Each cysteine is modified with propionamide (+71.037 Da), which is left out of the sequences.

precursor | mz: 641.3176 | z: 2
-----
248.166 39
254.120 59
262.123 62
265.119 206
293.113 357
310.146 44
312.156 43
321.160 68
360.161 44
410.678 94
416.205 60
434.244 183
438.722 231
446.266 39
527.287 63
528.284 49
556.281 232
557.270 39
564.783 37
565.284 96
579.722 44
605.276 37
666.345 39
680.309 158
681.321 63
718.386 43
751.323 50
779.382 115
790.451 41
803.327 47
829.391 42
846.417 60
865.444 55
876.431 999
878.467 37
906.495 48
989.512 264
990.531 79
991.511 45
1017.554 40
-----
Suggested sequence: YEIPVDMLCK - 99%
Mods: only the fixed ones
Theoretical neutral mass: 1280.6145 Da
Precursor error: +4.8 ppm
Explained intensity: 69%
Bonds covered: 7 of 9
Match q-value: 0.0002
Protein match: Proteasome subunit alpha type-6 (PSMA6, P60900)
Precursor neutral mass: 1280.621 Da
Termini: one end was not made by the enzyme
Order not shown by the fragments: Y1-E2, C9-K10
Interpreted peaks: 876.43 y(7), 293.11 b(2), 989.51 y(8), 556.28 int. PVDML, 438.72 y(7)^2, 265.12 a(2), 434.24 y(3), 680.31 y(5), 779.38 y(6), 565.28 y(4), 321.16 y(2), 360.16 int. DML, 312.16 int. PVD

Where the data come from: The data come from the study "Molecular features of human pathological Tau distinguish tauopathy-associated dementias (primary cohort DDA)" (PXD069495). The material is from Homo sapiens. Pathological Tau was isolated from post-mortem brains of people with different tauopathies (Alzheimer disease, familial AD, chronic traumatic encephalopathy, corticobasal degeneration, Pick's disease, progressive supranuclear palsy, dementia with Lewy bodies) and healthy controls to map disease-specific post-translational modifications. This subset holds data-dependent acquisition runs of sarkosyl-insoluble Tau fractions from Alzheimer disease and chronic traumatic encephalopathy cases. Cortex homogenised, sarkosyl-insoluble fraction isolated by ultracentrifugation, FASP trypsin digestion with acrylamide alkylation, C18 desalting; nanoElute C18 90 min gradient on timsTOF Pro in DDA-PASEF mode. The sample: material: cerebral cortex; clinical group: Alzheimer disease; extract: sarkosyl-insoluble fraction. enzyme=trypsin. The instrument in this experiment was timsTOF Pro.